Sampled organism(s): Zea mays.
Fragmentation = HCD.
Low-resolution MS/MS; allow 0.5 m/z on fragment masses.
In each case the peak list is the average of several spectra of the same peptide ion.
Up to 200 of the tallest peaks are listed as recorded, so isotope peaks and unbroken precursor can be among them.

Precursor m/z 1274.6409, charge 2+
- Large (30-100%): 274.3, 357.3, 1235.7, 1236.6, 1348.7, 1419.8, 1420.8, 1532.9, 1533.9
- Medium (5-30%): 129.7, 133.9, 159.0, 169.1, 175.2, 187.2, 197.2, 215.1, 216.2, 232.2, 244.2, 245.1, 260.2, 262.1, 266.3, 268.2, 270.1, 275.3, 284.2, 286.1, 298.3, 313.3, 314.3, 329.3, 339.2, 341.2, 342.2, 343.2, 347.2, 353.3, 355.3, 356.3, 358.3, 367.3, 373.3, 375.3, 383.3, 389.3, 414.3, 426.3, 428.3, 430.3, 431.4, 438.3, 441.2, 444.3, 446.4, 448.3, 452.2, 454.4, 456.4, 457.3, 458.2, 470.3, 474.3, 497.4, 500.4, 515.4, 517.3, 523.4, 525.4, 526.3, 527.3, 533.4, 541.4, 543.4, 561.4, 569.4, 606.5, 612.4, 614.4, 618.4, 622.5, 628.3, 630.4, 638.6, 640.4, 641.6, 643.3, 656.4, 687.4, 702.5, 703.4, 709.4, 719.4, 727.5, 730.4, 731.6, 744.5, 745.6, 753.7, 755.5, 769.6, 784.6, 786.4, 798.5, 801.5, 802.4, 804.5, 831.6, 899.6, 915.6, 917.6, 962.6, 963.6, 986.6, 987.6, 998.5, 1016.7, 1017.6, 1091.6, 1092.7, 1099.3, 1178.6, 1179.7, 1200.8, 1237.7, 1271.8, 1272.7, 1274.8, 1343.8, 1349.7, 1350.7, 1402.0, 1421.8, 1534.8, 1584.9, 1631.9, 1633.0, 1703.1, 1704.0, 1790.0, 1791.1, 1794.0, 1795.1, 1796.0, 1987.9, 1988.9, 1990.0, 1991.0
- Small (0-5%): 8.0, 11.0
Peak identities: 175.2: y1 +R, 274.3: y2 +V, 389.3: y3 +D, 517.3: y4 +Q, 687.4: y6 +GI, 744.5: y7 +G, 831.6: y8 +S, 962.6: y9 +M, 1091.6: y10 +E, 1178.6: y11 +S, 1235.7: y12 +G, 618.4: y12^2, 1348.7: y13 +L, 1419.8: y14 +A, 1532.9: y15 +I, 1631.9: y16 +V, 1703.1: y17 +A, 1790.0: y18 +S, 215.1: b2 +LT, 375.3: b3 +C[Carbamidomethyl], 474.3: b4 +V, 561.4: b5 +S, 917.6: b9, 1016.7: b10 +V, 1200.8: b12 +IA, 500.4: y4-NH3, 612.4: y5-H2O, 727.5: y7-NH3, 197.2: b2-H2O, 357.3: b3-H2O, 456.4: b4-H2O, 543.4: b5-H2O, 640.4: b6-H2O, 899.6: b9-H2O, 998.5: b10-H2O, 187.2: a2, 347.2: a3, 446.4: a4, 533.4: a5, 731.6: a7, 641.6: b6-H2O isotope, 745.6: y7 isotope, 963.6: y9 isotope, 1017.6: b10 isotope, 1092.7: y10 isotope, 1179.7: y11 isotope, 1236.6: y12 isotope, 1349.7: y13 isotope, 1420.8: y14 isotope, 1533.9: y15 isotope, 1633.0: y16 isotope, 1704.0: y17 isotope, 1791.1: y18 isotope
Candidate: LTC[Carbamidomethyl]VSPTSAVIALGSEMSGGIQDVR
Chance of being right: 99%
Alternatives: n/a
PTMs: carbamidomethylation on C3; Explained intensity: 55%